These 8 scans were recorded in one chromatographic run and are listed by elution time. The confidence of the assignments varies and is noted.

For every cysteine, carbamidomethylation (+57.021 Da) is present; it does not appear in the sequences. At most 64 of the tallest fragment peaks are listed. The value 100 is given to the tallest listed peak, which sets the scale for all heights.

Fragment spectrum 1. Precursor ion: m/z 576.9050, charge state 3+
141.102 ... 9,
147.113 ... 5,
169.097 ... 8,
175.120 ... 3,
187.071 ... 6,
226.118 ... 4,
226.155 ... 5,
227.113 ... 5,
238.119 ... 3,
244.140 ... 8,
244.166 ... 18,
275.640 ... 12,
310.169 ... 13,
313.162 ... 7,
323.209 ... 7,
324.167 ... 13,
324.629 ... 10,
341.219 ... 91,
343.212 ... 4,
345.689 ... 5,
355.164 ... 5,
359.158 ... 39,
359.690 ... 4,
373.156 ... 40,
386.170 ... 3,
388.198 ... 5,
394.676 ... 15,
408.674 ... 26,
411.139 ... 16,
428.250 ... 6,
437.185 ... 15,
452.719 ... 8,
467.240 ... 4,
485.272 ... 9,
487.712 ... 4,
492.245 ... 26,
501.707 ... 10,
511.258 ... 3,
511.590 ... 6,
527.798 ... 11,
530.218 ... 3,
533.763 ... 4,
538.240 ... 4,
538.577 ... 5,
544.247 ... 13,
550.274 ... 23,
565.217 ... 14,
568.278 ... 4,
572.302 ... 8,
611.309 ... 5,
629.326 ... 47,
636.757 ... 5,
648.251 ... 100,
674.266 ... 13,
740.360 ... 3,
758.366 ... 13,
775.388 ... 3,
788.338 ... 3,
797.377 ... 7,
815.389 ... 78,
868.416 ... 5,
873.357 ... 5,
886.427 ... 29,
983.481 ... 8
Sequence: SRS(ph)PGT(ph)PAGEGSGSPPK [fairly confident, 95%]
Explained peaks: 141.102 = int. PA-CO | 147.113 = y1+ | 169.097 = int. PA | 187.071 = int. GE | 226.118 = int. PAG | 226.155 = y2-H2O+ | 227.113 = b2-NH3+ | 244.140 = b2+ | 244.166 = y2+ | 313.162 = b3-H3PO4+ | 323.209 = y3-H2O+ | 324.629 = b6-H3PO4++ | 341.219 = y3+ | 355.164 = int. PAGE | 373.156 = b7-H3PO4++ | 408.674 = b8-H3PO4++ | 411.139 = b3+ | 428.250 = y4+ | 437.185 = b9-H3PO4++ | 467.240 = b5-H3PO4+ | 485.272 = y5+ | 492.245 = y11++ | 501.707 = b10-H3PO4++ | 530.218 = b11-H3PO4++ | 533.763 = y12-H3PO4++ | 544.247 = p-H3PO4+++ | 565.217 = b5+ | 572.302 = y6+ | 611.309 = y7-H2O+ | 629.326 = y7+ | 648.251 = b6-H3PO4+ | 740.360 = y8-H2O+ | 758.366 = y8+ | 797.377 = y9-H2O+ | 815.389 = y9+ | 868.416 = y10-H2O+ | 873.357 = b9-H3PO4+ | 886.427 = y10+ | 983.481 = y11+

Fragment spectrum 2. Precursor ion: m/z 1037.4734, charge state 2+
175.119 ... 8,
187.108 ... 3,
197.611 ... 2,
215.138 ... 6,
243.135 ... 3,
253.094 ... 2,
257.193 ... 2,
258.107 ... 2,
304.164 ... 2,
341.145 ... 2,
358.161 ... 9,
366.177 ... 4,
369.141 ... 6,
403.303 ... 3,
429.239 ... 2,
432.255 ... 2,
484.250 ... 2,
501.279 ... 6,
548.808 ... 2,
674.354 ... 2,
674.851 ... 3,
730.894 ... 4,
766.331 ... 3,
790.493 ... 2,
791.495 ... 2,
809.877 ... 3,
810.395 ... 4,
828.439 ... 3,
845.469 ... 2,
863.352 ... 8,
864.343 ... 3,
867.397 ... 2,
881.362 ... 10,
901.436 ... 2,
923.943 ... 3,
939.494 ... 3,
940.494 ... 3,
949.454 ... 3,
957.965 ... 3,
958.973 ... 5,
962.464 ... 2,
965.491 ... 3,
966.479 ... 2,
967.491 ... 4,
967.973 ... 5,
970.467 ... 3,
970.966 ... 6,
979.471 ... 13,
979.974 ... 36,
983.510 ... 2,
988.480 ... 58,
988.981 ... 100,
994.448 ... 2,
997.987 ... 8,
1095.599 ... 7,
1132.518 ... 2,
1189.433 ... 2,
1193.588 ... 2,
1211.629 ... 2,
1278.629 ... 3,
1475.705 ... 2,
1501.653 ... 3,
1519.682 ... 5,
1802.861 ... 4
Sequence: EEQELHDIHSTRS(ph)KER [leaning, 70%]; else EEQELHDIHS(ph)TRSKER [doubtful, 20%]; else EEQELHDIHST(ph)RSKER [doubtful, 10%]
Same sequence; the site is what is uncertain.
Explained peaks (best match): 175.119 = y1+ | 304.164 = y2+ | 366.177 = int. LHD | 369.141 = b3-H2O+ | 432.255 = y3+ | 501.279 = y4-H3PO4+ | 674.354 = y11-H3PO4++ | 730.894 = y12-H3PO4++ | 766.331 = b6+ | 845.469 = y7-H3PO4+ | 863.352 = b7-H2O+ | 864.343 = b7-NH3+ | 881.362 = b7+ | 901.436 = b15-H3PO4++ | 923.943 = y15-H3PO4++ | 988.480 = p-H3PO4++ | 988.981 = p-H3PO4++ iso1 | 994.448 = b8+ | 1095.599 = y9-H3PO4+ | 1193.588 = y9+ | 1475.705 = b12+

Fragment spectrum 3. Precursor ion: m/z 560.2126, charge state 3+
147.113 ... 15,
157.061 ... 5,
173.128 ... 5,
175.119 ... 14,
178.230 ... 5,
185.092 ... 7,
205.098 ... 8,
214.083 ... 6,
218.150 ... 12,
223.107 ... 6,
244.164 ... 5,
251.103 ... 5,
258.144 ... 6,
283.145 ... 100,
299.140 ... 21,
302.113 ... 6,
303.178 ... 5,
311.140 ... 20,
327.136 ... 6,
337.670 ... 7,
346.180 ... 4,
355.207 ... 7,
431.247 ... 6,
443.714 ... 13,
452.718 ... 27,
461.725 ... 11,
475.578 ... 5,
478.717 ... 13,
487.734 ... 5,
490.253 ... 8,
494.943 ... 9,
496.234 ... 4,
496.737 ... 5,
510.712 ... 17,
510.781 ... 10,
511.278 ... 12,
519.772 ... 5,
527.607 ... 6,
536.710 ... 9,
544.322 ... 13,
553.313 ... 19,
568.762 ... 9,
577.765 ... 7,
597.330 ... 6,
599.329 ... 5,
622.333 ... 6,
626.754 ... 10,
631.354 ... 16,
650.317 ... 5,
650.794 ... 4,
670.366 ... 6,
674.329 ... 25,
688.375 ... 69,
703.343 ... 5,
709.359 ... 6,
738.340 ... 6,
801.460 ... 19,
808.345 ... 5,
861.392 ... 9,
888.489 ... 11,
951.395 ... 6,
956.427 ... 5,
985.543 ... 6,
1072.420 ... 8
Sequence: FYYSS(ph)GSSS(ph)PTHAK [leaning, 65%]; else FYYSSGS(ph)SS(ph)PTHAK [doubtful, 15%]
Same sequence; the site is what is uncertain.
Explained peaks (best match): 147.113 = y1+ | 218.150 = y2+ | 283.145 = a2+ | 311.140 = b2+ | 355.207 = y3+ | 510.712 = y10-H3PO4++ | 553.313 = y5+ | 622.333 = y6-H3PO4+ | 709.359 = y7-H3PO4+ | 951.395 = y9+

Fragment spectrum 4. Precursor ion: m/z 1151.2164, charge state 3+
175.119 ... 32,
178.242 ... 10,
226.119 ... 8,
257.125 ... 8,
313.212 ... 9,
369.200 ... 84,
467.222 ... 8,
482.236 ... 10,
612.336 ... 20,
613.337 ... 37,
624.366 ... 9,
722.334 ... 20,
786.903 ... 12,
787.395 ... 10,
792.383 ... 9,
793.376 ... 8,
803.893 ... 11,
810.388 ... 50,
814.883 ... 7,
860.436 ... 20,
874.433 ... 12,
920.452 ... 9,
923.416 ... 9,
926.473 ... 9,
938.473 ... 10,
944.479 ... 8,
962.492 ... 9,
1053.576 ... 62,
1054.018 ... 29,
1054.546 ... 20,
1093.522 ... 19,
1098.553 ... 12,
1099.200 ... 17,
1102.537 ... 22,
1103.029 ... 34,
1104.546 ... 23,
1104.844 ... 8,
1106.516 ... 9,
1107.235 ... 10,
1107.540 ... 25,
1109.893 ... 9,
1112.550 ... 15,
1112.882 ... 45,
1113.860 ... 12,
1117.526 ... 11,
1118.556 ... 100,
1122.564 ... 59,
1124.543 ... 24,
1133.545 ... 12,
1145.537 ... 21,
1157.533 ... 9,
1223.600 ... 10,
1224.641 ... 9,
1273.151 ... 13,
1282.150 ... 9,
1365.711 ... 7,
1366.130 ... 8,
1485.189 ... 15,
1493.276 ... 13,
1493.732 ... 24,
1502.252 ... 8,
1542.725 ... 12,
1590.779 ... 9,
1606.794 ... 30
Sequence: RRS(ph)LEPSENVHGAGGAFPASQTPSKPASADGHR [fairly confident, 90%]
Explained peaks: 175.119 = y1+ | 257.125 = int. AGGA | 313.212 = b2+ | 369.200 = y3+ | 624.366 = b5-H3PO4+ | 722.334 = b5+ | 792.383 = y8-H2O+ | 803.893 = y16++ | 810.388 = y8+ | 874.433 = b17-H3PO4++ | 920.452 = y9-H2O+ | 923.416 = b17++ | 938.473 = y9+ | 1093.522 = y23-H2O++ | 1102.537 = y23++ | 1103.029 = y23++ iso1 | 1104.546 = y11-H2O+ | 1106.516 = b21-NH3++ | 1118.556 = p-H3PO4+++ | 1122.564 = y11+ | 1145.537 = p-NH3+++ | 1223.600 = y12+ | 1606.794 = y16+

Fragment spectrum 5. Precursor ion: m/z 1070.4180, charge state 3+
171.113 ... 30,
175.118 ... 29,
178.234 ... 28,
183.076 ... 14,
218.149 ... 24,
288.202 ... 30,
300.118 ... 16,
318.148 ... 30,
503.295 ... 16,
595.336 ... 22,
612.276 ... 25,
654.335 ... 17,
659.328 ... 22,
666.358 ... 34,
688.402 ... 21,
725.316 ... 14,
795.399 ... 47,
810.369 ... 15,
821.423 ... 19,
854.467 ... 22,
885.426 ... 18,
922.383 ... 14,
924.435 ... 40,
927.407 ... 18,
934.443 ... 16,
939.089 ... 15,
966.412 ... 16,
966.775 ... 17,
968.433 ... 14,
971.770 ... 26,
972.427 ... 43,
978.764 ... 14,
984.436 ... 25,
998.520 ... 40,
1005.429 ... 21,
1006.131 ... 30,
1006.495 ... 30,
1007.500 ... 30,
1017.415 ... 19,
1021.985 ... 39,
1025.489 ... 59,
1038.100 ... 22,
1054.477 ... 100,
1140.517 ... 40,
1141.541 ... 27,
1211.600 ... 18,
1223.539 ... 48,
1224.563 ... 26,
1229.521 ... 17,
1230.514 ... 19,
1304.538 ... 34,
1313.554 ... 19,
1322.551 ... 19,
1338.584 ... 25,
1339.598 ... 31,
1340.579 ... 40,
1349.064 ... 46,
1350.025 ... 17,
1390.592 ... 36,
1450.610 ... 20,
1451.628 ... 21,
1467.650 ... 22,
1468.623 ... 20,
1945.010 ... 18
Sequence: GLM(ox)AGGRPEGQY(ph)SEDEDT(ph)DTEEYREAK [tentative, 55%]; else GLM(ox)AGGRPEGQYS(ph)EDEDT(ph)DTEEYREAK [tentative, 45%]
Same sequence; the site is what is uncertain.
Explained peaks (best match): 171.113 = b2+ | 218.149 = y2+ | 318.148 = b3+ | 503.295 = y4+ | 612.276 = y10-H3PO4++ | 659.328 = b7+ | 666.358 = y5+ | 795.399 = y6+ | 821.423 = b9-CH4SO+ | 885.426 = b9+ | 924.435 = y7+ | 1025.489 = y8+ | 1140.517 = y9+ | 1338.584 = y11-H3PO4+ | 1339.598 = y11-H3PO4+ iso1

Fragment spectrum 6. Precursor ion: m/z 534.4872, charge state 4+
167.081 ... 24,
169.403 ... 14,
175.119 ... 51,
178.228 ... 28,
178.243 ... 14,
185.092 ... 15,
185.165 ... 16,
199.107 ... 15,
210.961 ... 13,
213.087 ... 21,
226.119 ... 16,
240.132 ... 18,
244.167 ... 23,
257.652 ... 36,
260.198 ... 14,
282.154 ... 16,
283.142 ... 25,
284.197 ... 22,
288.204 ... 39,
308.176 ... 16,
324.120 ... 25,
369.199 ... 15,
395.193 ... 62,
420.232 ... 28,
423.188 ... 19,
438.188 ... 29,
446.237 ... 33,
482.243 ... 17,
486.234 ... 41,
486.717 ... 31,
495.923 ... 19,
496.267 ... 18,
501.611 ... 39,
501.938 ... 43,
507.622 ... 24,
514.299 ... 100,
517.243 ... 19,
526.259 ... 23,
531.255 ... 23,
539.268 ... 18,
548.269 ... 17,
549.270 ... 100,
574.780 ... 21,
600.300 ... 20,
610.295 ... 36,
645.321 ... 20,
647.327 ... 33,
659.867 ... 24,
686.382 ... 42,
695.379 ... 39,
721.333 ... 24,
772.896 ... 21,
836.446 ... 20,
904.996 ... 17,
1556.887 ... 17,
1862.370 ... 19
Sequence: GNKSPS(ph)PPPDGS(ph)PAATPEIR [tentative, 55%]; else GNKS(ph)PSPPPDGS(ph)PAATPEIR [doubtful, 20%]; else GNKS(ph)PS(ph)PPPDGSPAATPEIR [doubtful, 15%]
Same sequence; the site is what is uncertain.
Explained peaks (best match): 175.119 = y1+ | 257.652 = y4++ | 282.154 = b3-H2O+ | 283.142 = b3-NH3+ | 288.204 = y2+ | 308.176 = y5++ | 423.188 = b8++ | 514.299 = y4+ | 548.269 = y11-H3PO4++ | 645.321 = y13-H3PO4++ | 686.382 = y6+

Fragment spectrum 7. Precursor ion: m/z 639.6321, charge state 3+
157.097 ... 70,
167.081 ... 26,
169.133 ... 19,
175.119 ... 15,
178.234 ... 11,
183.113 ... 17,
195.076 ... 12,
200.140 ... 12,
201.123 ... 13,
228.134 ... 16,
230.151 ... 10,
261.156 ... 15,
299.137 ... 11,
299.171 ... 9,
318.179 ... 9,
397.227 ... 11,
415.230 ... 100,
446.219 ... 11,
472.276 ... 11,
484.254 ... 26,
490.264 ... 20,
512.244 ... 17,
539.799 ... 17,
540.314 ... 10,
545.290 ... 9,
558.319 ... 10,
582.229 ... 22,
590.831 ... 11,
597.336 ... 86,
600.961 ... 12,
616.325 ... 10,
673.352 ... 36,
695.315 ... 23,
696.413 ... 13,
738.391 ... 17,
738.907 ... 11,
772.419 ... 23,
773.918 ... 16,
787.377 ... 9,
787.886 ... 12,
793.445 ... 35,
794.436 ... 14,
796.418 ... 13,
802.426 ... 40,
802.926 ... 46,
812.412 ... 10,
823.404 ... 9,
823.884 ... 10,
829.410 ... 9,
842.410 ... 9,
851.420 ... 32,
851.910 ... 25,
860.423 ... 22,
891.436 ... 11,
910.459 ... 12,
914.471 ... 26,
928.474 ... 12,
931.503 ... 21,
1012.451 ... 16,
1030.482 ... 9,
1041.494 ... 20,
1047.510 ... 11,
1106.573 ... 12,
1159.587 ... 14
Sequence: VGASTKLDSS(ph)PVLS(ph)PGNK [tentative, 60%]; else VGASTKLDS(ph)SPVLS(ph)PGNK [doubtful, 35%]
Same sequence; the site is what is uncertain.
Explained peaks (best match): 157.097 = b2+ | 200.140 = a3+ | 228.134 = b3+ | 230.151 = int. TK | 261.156 = y2+ | 299.171 = y6-H3PO4++ | 318.179 = y3+ | 397.227 = y8-H3PO4++ | 415.230 = y4+ | 446.219 = y8++ | 484.254 = y5-H3PO4+ | 582.229 = y5+ | 597.336 = y6-H3PO4+ | 695.315 = y6+ | 696.413 = y7-H3PO4+ | 772.419 = b8+ | 860.423 = y17-H3PO4++ | 891.436 = y8+ | 928.474 = b10-H3PO4+

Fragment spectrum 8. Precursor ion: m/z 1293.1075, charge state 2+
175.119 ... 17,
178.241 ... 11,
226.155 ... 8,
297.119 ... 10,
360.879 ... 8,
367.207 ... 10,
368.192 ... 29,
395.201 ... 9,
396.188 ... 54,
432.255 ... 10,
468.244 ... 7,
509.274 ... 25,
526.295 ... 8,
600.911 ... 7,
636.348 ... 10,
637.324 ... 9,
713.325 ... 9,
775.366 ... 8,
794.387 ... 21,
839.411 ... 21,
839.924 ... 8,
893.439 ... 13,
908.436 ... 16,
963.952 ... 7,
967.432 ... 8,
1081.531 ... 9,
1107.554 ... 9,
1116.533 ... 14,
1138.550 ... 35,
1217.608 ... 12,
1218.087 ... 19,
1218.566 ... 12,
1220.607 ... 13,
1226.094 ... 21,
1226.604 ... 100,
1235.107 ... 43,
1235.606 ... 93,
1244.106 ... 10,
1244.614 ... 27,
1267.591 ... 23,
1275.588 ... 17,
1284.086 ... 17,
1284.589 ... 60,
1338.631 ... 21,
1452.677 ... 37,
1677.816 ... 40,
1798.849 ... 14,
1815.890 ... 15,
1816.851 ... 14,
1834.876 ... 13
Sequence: QQGVLQSS(ph)PKNAEGSTVTCTGSIR [leaning, 80%]; else QQGVLQS(ph)SPKNAEGSTVTCTGSIR [doubtful, 5%]
Same sequence; the site is what is uncertain.
Explained peaks (best match): 175.119 = y1+ | 226.155 = int. PK | 297.119 = b3-NH3+ | 395.201 = b4-H2O+ | 396.188 = b4-NH3+ | 432.255 = y4+ | 509.274 = b5-NH3+ | 526.295 = b5+ | 636.348 = b6-H2O+ | 637.324 = b6-NH3+ | 794.387 = y7+ | 839.411 = y16++ | 893.439 = y8+ | 1081.531 = y10+ | 1138.550 = y11+ | 1244.106 = p-H3PO4++ | 1244.614 = p-H3PO4++ iso1 | 1267.591 = y12+ | 1284.086 = p-H2O++ | 1284.589 = p-NH3++ | 1338.631 = y13+ | 1452.677 = y14+ | 1677.816 = y16+

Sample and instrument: The material is from Mus musculus. The sample: strain: C57; material: sensorimotor cortex homogenate; treatment: monomeric alpha-synuclein (control); time: 3 months post-injection; extract: phosphopeptide enrichment (PolyMAC). Digestion protease: trypsin. Spectra were recorded on Orbitrap Fusion Lumos using HCD fragmentation.